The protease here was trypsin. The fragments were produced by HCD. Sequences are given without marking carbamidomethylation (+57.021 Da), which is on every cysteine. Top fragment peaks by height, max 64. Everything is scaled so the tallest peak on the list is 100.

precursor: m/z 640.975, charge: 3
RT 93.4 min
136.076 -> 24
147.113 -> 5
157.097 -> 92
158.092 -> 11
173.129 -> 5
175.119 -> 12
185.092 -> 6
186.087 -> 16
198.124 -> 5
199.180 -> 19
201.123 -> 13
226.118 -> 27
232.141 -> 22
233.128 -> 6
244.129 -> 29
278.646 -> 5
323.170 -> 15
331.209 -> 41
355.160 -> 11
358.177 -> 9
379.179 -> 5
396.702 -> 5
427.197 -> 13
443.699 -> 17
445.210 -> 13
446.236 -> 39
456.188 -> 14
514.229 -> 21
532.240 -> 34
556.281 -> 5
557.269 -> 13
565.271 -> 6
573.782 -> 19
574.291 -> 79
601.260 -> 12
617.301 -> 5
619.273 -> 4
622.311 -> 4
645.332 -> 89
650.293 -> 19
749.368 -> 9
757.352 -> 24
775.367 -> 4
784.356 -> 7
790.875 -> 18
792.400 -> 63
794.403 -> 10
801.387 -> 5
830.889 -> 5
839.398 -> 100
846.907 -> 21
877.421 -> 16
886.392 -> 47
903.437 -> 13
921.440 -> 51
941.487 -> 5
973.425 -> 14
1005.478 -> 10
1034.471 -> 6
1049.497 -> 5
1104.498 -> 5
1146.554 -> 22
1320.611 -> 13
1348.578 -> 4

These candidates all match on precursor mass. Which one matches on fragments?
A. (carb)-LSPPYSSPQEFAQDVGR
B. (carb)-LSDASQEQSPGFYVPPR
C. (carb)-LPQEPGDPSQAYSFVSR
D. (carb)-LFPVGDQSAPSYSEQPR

Option A: (carb)-LSPPYSSPQEFAQDVGR. Matched b and y ions by option: 20 for A, 5 for B, 3 for C and 3 for D.

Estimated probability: 99%
Assigned peaks: 839.398 (y15 2+) | 157.097 (b1) | 645.332 (y6) | 574.291 (y5) | 792.400 (y7) | 921.440 (y8) | 331.209 (y3) | 446.236 (y4) | 532.240 (internal-PPYSS) | 244.129 (b2) | 226.118 (b2-H2O) | 136.076 (imm Y) | 757.352 (b7-H2O) | 232.141 (y2) | 1146.554 (y10) | 573.782 (y10 2+) | 790.875 (y14 2+) | 323.170 (y6 2+) | 903.437 (y8-H2O) | 557.269 (y5-NH3) | 1320.611 (y12) | 445.210 (internal-SPPY) | 175.119 (y1) | 355.160 (internal-PQE) | 158.092 (y1-NH3) | 358.177 (internal-PPY) | 185.092 (internal-SP) | 565.271 (y10-NH3 2+) | 617.301 (y11 2+) | 396.702 (y7 2+) | 1049.497 (y9) | 556.281 (y5-H2O) | 830.889 (y15-NH3 2+) | 278.646 (y5-H2O 2+) | 775.367 (b7)